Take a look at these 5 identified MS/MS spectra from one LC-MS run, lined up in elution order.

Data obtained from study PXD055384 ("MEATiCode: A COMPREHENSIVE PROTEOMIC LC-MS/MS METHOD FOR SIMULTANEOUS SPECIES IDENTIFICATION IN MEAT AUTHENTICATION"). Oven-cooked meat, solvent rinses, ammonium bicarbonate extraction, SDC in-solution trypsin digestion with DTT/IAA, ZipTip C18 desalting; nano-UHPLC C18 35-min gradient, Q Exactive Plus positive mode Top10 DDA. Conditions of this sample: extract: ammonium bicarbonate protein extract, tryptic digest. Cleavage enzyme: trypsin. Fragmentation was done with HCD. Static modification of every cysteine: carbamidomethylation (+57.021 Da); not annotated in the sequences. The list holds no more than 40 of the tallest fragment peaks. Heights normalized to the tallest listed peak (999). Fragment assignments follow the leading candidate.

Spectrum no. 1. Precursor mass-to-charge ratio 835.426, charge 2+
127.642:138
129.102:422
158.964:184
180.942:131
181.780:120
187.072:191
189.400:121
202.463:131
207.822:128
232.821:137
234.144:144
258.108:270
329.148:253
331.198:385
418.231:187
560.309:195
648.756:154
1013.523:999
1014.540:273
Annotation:
129.102 y1-H2O
187.072 b2
234.144 y2
258.108 b3
329.148 b4
331.198 y3
418.231 y4
560.309 y6
1013.523 y11
Candidate sequences:
  GEAAAEKPGEAVAASPSK - 90%
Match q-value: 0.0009
Residues whose order the peaks leave open: G1-E2, A5-K7, P8-V12, S17-K18

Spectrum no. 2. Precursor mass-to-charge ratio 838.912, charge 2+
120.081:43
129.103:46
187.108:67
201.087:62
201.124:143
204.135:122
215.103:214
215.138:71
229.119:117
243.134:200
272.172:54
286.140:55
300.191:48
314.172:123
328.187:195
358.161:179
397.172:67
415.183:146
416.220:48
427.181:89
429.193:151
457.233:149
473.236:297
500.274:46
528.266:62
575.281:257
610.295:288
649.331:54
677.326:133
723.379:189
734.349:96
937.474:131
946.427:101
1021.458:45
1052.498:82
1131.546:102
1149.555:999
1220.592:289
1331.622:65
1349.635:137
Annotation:
129.103 y1-H2O
187.108 a2
204.135 y2
215.103 b2
314.172 b3
427.181 DVPD internal
500.274 a5
528.266 b5
575.281 y11^2
723.379 y7
937.474 y9
1052.498 y10
1131.546 y11-H2O
1149.555 y11
Candidate sequences:
  VDVDVPDVDVHGPEGK - 99%
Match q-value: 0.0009
Residues whose order the peaks leave open: V1-D2, D4-V5, V8-D9, V10-E14, G15-K16

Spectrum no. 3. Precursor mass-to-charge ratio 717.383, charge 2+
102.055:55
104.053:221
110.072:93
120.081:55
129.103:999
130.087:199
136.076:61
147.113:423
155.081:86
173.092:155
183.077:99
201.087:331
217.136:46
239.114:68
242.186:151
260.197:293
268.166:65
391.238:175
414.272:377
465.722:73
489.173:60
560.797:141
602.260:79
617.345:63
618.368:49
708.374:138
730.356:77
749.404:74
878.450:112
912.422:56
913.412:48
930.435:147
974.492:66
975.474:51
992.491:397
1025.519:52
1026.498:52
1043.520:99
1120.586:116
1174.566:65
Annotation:
102.055 a1
104.053 imm. M
129.103 y1-H2O
130.087 y1-NH3
147.113 y1
173.092 a2
183.077 b2-H2O
201.087 b2
242.186 y2-H2O
260.197 y2
391.238 y3
465.722 b8^2
489.173 NEMN internal
560.797 y9^2
617.345 y10^2
618.368 y5
708.374 precursor-H2O^2
749.404 y6
878.450 y7
912.422 b8-H2O
913.412 b8-NH3
930.435 b8
975.474 y8-NH3
992.491 y8
1025.519 b9-H2O
1026.498 b9-NH3
1043.520 b9
1120.586 y9
1174.566 b10
Candidate sequences:
  EALKNEMNIMIK - 99%
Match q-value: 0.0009
Residues whose order the peaks leave open: E1-A2

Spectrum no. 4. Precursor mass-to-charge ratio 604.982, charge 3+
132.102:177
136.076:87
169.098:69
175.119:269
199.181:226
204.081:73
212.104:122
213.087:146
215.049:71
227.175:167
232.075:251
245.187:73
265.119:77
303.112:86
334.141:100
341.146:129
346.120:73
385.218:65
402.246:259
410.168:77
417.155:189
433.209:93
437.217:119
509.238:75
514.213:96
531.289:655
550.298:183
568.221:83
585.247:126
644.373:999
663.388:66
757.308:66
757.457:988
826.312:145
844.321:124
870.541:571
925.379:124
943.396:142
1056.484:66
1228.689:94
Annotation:
169.098 PA internal
175.119 y1
199.181 IL-CO internal
204.081 a2
212.104 NP internal
227.175 IL internal
232.075 b2
303.112 b3
341.146 PADG internal
346.120 CAN internal
385.218 y3-NH3
402.246 y3
417.155 b4
514.213 b5
531.289 y4
568.221 b6-NH3
585.247 b6
644.373 y5
757.457 y6
826.312 b9-H2O
844.321 b9
870.541 y7
925.379 b10-H2O
943.396 b10
1056.484 b11
1228.689 y11
Candidate sequences:
  ACANPADGSVILLENLR - 99%
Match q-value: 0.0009
Residues whose order the peaks leave open: A1-C2, D7-S9, N15-L16

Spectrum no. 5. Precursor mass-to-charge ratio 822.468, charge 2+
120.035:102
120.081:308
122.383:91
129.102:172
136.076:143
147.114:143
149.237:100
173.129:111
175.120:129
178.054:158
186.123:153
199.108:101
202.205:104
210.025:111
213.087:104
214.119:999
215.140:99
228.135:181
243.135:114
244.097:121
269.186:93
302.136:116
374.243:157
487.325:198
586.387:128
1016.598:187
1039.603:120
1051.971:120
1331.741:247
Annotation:
129.102 y1-H2O
147.114 y1
186.123 a2
214.119 b2
215.140 LT internal
228.135 LN internal
302.136 VSD internal
374.243 y3
487.325 y4
586.387 y5
1016.598 y9
1331.741 y12
Candidate sequences:
  VNVSDLTDLTVLNIK - 98%
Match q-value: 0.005
Residues whose order the peaks leave open: V1-N2, S4-L6, T7-T10, N13-I14